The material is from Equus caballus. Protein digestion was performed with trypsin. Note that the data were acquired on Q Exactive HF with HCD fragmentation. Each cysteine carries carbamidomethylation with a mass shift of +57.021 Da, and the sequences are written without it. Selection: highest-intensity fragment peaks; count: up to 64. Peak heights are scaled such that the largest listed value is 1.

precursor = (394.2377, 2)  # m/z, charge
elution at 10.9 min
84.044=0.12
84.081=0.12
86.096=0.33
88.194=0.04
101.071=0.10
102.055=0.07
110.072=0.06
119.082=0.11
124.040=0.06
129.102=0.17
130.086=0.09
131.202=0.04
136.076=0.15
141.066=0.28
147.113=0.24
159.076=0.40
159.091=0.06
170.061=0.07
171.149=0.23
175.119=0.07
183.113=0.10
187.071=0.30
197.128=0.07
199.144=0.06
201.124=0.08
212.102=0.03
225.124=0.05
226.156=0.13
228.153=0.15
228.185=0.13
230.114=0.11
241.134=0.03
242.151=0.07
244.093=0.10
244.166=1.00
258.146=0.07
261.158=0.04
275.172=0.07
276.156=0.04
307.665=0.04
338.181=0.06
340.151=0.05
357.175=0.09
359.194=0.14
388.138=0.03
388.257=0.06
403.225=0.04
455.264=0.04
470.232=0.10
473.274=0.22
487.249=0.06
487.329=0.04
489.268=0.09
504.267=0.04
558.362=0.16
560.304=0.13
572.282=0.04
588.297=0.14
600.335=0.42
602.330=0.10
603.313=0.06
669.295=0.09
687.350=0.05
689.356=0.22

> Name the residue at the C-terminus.
K, lysine.

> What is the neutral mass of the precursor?
With 1.00728 as the proton mass, (m/z − 1.00728) × 2 = 786.461 Da.

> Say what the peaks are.
147.113 (y1) | 275.172 (y2) | 388.257 (y3) | 487.329 (y4) | 244.166 (y4++) | 558.362 (y5) | 230.114 (b2) | 129.102 (y1-H2O) | 130.086 (y1-NH3) | 258.146 (y2-NH3) | 212.102 (b2-H2O) | 84.044 (imm(Q-NH3)) | 84.081 (imm(K-NH3)) | 86.096 (imm(L/I)) | 101.071 (imm(Q))

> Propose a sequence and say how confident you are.
TQAVLQK
Confidence: 0.98
Competing matches: none

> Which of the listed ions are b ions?
b2.

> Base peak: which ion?
m/z 244.166 is y4++: the last 4 residues (VLQK), charge 2+.

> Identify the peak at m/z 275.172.
Peak at m/z 275.172, assigned y2: the last 2 residues (QK), charge 1+.

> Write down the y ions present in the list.
y1, y2, y3, y4 and y5.